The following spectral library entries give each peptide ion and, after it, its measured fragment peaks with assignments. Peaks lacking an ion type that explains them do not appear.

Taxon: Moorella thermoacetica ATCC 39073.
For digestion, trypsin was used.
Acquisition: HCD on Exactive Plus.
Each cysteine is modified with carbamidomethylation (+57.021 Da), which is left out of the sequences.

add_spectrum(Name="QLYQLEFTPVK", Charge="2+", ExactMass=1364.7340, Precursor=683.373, peak_list=[
    (101.0713,0.14,"a1"),
    (102.0552,0.35,"imm(E)"),
    (120.0809,0.39,"imm(F)"),
    (129.1022,0.26,"y1-H2O"),
    (130.0864,0.15,"y1-NH3"),
    (136.0756,1.00,"imm(Y)"),
    (147.1126,0.38,"y1"),
    (214.1548,0.59,"a2"),
    (224.1391,0.21,"b2-H2O"),
    (225.1231,0.44,"b2-NH3"),
    (242.1497,0.27,"b2"),
    (246.1813,0.05,"y2"),
    (343.2336,0.75,"y3"),
    (387.2034,0.07,"b3-H2O"),
    (388.1865,0.15,"b3-NH3"),
    (405.2132,0.21,"b3"),
    (444.2826,0.18,"y4"),
    (472.2660,0.05,"y8-H2O²⁺"),
    (515.2604,0.07,"b4-H2O"),
    (516.2453,0.13,"b4-NH3"),
    (591.3502,0.16,"y5"),
    (629.3329,0.07,"b5-NH3"),
    (674.3685,0.30,"prec-H2O²⁺"),
    (702.3788,0.07,"y6-H2O"),
    (720.3950,0.26,"y6"),
    (757.3835,0.09,"b6-H2O"),
    (833.4745,0.37,"y7"),
    (944.5073,0.15,"y8-NH3"),
    (961.5336,0.17,"y8"),
    (1005.5040,0.08,"b8-H2O"),
    (1124.5979,0.38,"y9")
])
Match confidence: almost certain, 99%

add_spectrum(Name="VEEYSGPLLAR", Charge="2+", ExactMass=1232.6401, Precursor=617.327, peak_list=[
    (86.0970,0.90,"imm(L/I)"),
    (102.0553,0.24,"imm(E)"),
    (112.0872,0.06,"imm(R-NH3)"),
    (127.0866,0.04,"int GP-CO"),
    (136.0757,0.51,"imm(Y)"),
    (155.0815,0.07,"int GP"),
    (158.0922,0.07,"y1-NH3"),
    (175.1189,0.63,"y1"),
    (183.1491,0.17,"int PL-CO"),
    (201.1232,1.00,"a2"),
    (211.1439,0.14,"int PL"),
    (229.1179,1.00,"b2"),
    (231.0967,0.05,"int EE-CO"),
    (241.0807,0.06,"int EE-H2O"),
    (246.1560,0.19,"y2"),
    (251.1018,0.03,"int YS"),
    (259.0923,0.17,"int EE"),
    (265.1179,0.14,"int EY-CO"),
    (275.1015,0.04,"int EY-H2O"),
    (285.1920,0.10,"y5²⁺"),
    (293.1130,0.05,"int EY"),
    (330.1630,0.04,"a3"),
    (358.1600,0.27,"b3"),
    (359.2387,0.12,"y3"),
    (472.3263,0.04,"y4"),
    (569.3778,0.24,"y5"),
    (626.3976,0.47,"y6"),
    (713.4296,0.81,"y7"),
    (876.4935,0.59,"y8"),
    (987.5268,0.09,"y9-H2O"),
    (1005.5359,0.70,"y9"),
    (1134.5763,0.10,"y10")
])
Match confidence: almost certain, 99%

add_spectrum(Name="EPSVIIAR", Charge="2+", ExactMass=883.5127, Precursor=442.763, peak_list=[
    (70.0659,0.62,"imm(P)"),
    (72.0815,1.00,"imm(V)"),
    (84.0450,0.11,"imm(E-H2O)"),
    (86.0970,0.85,"imm(L/I)"),
    (102.0553,0.08,"a1"),
    (112.0873,0.05,"imm(R-NH3)"),
    (157.1335,0.06,"int IA-CO"),
    (158.0922,0.06,"y1-NH3"),
    (159.1128,0.40,"int SV-CO"),
    (175.1190,0.42,"y1"),
    (185.1284,0.07,"int IA"),
    (187.1079,0.08,"int SV"),
    (199.1071,0.04,"a2"),
    (199.1805,0.08,"int II-CO"),
    (209.0919,0.24,"b2-H2O"),
    (227.1762,0.04,"int II"),
    (229.1312,0.06,"y2-NH3"),
    (246.1558,0.21,"y2"),
    (296.1238,0.07,"b3-H2O"),
    (359.2397,0.34,"y3"),
    (378.2426,0.03,"y7²⁺"),
    (395.1898,0.09,"b4-H2O"),
    (472.3241,0.51,"y4"),
    (571.3914,0.06,"y5"),
    (658.4235,0.18,"y6")
])
Match confidence: almost certain, 99%

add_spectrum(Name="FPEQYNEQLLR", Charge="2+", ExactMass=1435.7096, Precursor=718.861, peak_list=[
    (101.0713,0.08,"imm(Q)"),
    (102.0551,0.09,"imm(E)"),
    (120.0808,0.58,"imm(F)"),
    (136.0754,0.14,"imm(Y)"),
    (158.0913,0.03,"y1-NH3"),
    (175.1186,0.50,"y1"),
    (199.1073,0.38,"int PE-CO"),
    (217.1331,0.54,"a2"),
    (227.1019,0.58,"int PE"),
    (240.0979,0.09,"int EQ-H2O"),
    (244.0919,0.02,"int NE"),
    (245.1278,0.42,"b2"),
    (258.1070,0.09,"int EQ"),
    (264.1326,0.03,"int QY-CO"),
    (271.1759,0.04,"y2-NH3"),
    (278.1121,0.03,"int YN"),
    (288.2022,0.23,"y2"),
    (292.1276,0.02,"int QY"),
    (337.1477,0.02,"int PEQ-H2O"),
    (346.1741,0.04,"a3"),
    (355.1602,0.48,"int PEQ"),
    (372.1516,0.02,"int NEQ"),
    (374.1702,0.21,"b3"),
    (384.2597,0.02,"y3-NH3"),
    (401.2862,0.19,"y3"),
    (468.2499,0.02,"y7²⁺"),
    (474.2329,0.03,"a4"),
    (485.2056,0.03,"b4-NH3"),
    (502.2283,0.13,"b4"),
    (512.3204,0.03,"y4-NH3"),
    (523.2733,0.11,"y8-H2O²⁺"),
    (529.3444,0.30,"y4"),
    (532.2765,0.02,"y8²⁺"),
    (632.2646,0.02,"int PEQYN"),
    (636.3201,0.11,"y10-H2O²⁺"),
    (636.8142,0.28,"y10-NH3²⁺"),
    (640.3788,0.04,"y5-H2O"),
    (645.3264,0.89,"y10²⁺"),
    (658.3879,0.22,"y5"),
    (665.2899,0.03,"b5"),
    (709.8564,0.02,"prec-H2O²⁺"),
    (710.3514,0.07,"prec-NH3²⁺"),
    (755.4045,0.07,"y6-NH3"),
    (761.3093,0.03,"int PEQYNE"),
    (772.4286,0.65,"y6"),
    (917.4785,0.02,"y7-H2O"),
    (918.4722,0.04,"y7-NH3"),
    (935.4919,1.00,"y7"),
    (1036.4263,0.02,"b8"),
    (1045.5358,0.06,"y8-H2O"),
    (1046.5253,0.24,"y8-NH3"),
    (1063.5508,0.84,"y8"),
    (1174.5858,0.14,"y9-H2O"),
    (1192.5930,0.92,"y9"),
    (1289.6389,0.16,"y10")
])
Match confidence: almost certain, 99%